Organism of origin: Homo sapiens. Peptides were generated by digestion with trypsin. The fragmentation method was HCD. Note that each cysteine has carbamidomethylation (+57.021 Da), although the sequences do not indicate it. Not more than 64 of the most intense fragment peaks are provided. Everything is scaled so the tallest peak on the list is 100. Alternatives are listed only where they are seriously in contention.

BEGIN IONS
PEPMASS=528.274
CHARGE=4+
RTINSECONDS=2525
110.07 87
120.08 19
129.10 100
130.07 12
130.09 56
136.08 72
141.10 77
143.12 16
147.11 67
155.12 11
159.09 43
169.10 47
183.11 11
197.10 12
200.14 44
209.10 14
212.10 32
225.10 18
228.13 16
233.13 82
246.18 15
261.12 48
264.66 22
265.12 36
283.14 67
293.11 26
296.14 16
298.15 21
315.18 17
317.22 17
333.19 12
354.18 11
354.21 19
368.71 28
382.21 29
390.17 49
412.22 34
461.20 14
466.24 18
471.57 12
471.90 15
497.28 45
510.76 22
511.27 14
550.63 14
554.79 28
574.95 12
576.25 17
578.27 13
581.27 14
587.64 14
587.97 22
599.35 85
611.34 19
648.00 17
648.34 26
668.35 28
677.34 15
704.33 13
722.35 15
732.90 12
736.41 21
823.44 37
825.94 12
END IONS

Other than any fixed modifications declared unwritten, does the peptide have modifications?
The answer is no.

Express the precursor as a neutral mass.
The neutral mass is 2109.067 Da, from (m/z − 1.00728) × 4.

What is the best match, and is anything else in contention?
1. APYEWKNLDGISHAPNAVK 99%

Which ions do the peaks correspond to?
y1-H2O	129.10
immonium H	110.07
y6	599.35
int. PY-CO	233.13
a2	141.10
immonium Y	136.08
y1	147.11
int. APN	283.14
y1-NH3	130.09
int. PYE	390.17
int. PY	261.12
b2	169.10
y10++	497.28
int. NL-CO	200.14
immonium W	159.09
y8	823.44
int. YE-CO	265.12
y8++	412.22
int. PN	212.10
int. PNAV	382.21
y7++	368.71
y11++	554.79
y13++	668.35
int. YE	293.11
y17+++ isotope	648.34
y5++	264.66
y7	736.41
y12++	611.34
int. SH	225.10
int. PYEW	576.25
int. WK	315.18
y3	317.22
y17+++	648.00
int. NL	228.13
int. SHA	296.14
y2	246.18
b4	461.20
y15+++	550.63
int. HA	209.10
int. SH-CO	197.10
int. APNA	354.18

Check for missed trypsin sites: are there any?
After K6; 1 in total.

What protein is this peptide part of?
Gamma-glutamyl hydrolase (GGH, Q92820), residues 248 to 266.

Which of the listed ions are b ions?
b2 and b4.